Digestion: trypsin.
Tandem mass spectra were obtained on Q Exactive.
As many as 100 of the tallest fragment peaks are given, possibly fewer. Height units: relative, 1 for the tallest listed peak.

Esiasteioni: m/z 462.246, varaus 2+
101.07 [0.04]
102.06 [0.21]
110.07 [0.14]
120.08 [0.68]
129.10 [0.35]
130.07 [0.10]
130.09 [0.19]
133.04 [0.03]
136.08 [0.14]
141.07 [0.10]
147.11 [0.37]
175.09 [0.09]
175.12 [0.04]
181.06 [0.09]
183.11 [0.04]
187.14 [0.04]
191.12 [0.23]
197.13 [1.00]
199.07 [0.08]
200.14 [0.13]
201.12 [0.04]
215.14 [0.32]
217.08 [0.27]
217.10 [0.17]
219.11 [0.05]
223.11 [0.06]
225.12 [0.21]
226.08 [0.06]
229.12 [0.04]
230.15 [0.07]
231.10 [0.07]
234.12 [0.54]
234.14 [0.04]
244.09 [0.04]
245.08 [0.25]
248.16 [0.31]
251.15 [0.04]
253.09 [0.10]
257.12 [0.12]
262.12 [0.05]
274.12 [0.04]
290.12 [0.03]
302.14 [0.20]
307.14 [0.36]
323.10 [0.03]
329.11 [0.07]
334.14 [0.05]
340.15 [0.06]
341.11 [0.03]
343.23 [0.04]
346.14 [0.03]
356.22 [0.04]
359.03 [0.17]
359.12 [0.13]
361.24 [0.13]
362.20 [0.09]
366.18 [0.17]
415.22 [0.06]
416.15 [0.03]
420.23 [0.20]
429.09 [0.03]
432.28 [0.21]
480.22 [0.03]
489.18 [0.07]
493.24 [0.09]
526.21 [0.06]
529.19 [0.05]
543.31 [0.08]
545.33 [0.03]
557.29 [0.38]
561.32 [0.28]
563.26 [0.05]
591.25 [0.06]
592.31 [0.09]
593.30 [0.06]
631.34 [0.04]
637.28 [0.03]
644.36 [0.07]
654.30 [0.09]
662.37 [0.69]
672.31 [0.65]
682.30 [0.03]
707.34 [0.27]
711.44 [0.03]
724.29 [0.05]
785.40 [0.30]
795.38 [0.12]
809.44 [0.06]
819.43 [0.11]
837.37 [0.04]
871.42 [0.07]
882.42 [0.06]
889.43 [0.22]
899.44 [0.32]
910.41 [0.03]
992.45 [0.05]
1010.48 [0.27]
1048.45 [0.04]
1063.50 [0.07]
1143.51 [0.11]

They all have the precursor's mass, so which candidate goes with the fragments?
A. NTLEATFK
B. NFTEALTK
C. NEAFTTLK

Answer: B

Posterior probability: 99%
Fragment matches: 662.37 [y6], 120.08 [imm. F], 234.12 [a2], 147.11 [y1], 129.10 [y1-H2O], 248.16 [y2], 561.32 [y5], 432.28 [y4], 102.06 [imm. E], 302.14 [int TEA], 130.09 [y1-NH3], 361.24 [y3], 543.31 [y5-H2O], 230.15 [y2-H2O], 644.36 [y6-H2O], 809.44 [y7], 415.22 [int TEAL], 262.12 [b2], 343.23 [y3-H2O], 346.14 [b3-NH3]